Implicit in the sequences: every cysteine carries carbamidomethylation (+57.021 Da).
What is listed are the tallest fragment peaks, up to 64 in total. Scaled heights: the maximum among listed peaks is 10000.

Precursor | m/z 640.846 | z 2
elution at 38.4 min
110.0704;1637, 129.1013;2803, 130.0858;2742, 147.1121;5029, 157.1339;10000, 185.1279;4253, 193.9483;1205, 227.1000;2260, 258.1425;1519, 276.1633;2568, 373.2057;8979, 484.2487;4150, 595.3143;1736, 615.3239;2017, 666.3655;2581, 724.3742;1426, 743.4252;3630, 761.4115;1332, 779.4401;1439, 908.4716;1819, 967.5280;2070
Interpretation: ALESHKIEPEK [very high, 99%]
Mods: none
Monoisotopic mass: 1279.6772 Da
Share of listed intensity explained: 87%
Bond coverage: 7 of 10
Neutral mass: 1279.677 Da
Residues the ladder does not order: A1-L2, S4-H5, P9-E10
Matched peaks:
110.0704;1637 <imm(H)>, 129.1013;2803 <y1-H2O>, 130.0858;2742 <y1-NH3>, 147.1121;5029 <y1>, 157.1339;10000 <a2>, 185.1279;4253 <b2>, 193.9483;1205 <?>, 227.1000;2260 <internal-EP>, 258.1425;1519 <y2-H2O>, 276.1633;2568 <?>, 373.2057;8979 <y3>, 484.2487;4150 <y4-H2O>, 595.3143;1736 <?>, 615.3239;2017 <y5>, 666.3655;2581 <b6>, 724.3742;1426 <?>, 743.4252;3630 <y6>, 761.4115;1332 <?>, 779.4401;1439 <b7>, 908.4716;1819 <b8>, 967.5280;2070 <y8>

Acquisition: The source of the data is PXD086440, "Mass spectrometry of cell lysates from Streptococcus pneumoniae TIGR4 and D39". Species in the dataset: Streptococcus pneumoniae TIGR4 and Streptococcus pneumoniae D39. The protein sample was treated with trypsin for digestion. Mass spectrometer used: Q Exactive HF.